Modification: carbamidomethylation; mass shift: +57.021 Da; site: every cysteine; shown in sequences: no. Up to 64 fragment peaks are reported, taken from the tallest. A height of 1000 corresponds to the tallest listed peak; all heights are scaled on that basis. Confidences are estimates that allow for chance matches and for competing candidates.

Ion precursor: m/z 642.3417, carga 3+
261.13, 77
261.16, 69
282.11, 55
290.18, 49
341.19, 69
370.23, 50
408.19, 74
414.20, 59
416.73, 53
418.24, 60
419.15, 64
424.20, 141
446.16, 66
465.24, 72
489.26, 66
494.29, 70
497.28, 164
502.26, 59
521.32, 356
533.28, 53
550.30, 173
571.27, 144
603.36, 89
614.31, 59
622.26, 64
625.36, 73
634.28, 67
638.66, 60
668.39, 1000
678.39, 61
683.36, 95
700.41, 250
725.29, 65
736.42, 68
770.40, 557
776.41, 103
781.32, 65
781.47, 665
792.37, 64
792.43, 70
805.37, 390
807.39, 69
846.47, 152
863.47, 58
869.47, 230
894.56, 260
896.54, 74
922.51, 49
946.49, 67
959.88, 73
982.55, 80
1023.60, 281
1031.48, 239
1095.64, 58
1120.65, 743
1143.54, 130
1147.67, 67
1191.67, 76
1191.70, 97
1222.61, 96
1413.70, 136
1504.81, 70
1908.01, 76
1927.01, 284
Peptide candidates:
1) (+26)-HPYFYAPELLFFAKR - 80%
Precursor neutral mass: 1924.003 Da
Matched peaks: b2 261.13 | internal-PYF 408.19 | b3 424.20 | y4 521.32 | b4 571.27 | y5 668.39 | y6 781.47 | b6 805.37 | y7 894.56 | y8 1023.60 | b8 1031.48 | y9 1120.65 | y10 1191.70

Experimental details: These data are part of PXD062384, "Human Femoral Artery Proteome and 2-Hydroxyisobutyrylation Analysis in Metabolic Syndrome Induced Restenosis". Species of origin: Homo sapiens. Protease used: trypsin. The data come from timsTOF Pro. Peaks come from MaxQuant's processed lists, in which most multiply charged fragments are given as 1+.